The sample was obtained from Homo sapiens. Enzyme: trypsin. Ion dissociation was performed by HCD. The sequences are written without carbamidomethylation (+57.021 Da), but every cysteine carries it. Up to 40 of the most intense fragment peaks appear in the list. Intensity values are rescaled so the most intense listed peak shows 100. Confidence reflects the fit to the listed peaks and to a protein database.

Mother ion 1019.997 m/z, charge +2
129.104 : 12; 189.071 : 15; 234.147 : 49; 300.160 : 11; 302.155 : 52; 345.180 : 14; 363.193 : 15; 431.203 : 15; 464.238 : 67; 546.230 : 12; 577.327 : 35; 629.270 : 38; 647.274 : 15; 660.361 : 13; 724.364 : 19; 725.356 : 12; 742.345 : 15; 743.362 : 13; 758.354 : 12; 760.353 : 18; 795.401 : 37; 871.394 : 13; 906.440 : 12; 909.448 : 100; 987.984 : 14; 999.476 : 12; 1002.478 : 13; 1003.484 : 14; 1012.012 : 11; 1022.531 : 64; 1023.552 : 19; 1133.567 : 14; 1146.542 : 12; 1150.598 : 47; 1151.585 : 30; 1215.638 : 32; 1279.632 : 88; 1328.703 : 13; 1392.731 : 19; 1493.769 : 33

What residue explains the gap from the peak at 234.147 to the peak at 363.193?
Difference 129.046, in line with glutamate (E) (residue mass 129.043).

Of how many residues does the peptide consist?
Its length is 18 residues.

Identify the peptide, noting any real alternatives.
MGLEDTLEQLNAM[Oxidation]ITESK
Conf.: 0.99

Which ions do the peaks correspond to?
234.147 → y_2 +SK
363.193 → y_3 +E
464.238 → y_4 +T
577.327 → y_5 +I
724.364 → y_6 +M[Oxidation]
795.401 → y_7 +A
909.448 → y_8 +N
1022.531 → y_9 +L
1150.598 → y_10 +Q
1279.632 → y_11 +E
1392.731 → y_12 +L
1493.769 → y_13 +T
189.071 → b_2 +MG
302.155 → b_3 +L
431.203 → b_4 +E
546.230 → b_5 +D
647.274 → b_6 +T
760.353 → b_7 +L
129.104 → y_1-H2O
345.180 → y_3-H2O
660.361 → y_6-CH4SO
1133.567 → y_10-NH3
1215.638 → y_11-CH4SO
629.270 → b_6-H2O
742.345 → b_7-H2O
871.394 → b_8-H2O
300.160 → GLE internal

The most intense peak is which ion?
m/z 909.448 is assigned as y_8, that is, the last 8 residues (NAMITESK), charge 1+.

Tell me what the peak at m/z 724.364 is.
The signal at m/z 724.364 is annotated y_6: the last 6 residues (MITESK), charge 1+.

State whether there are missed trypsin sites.
It has none.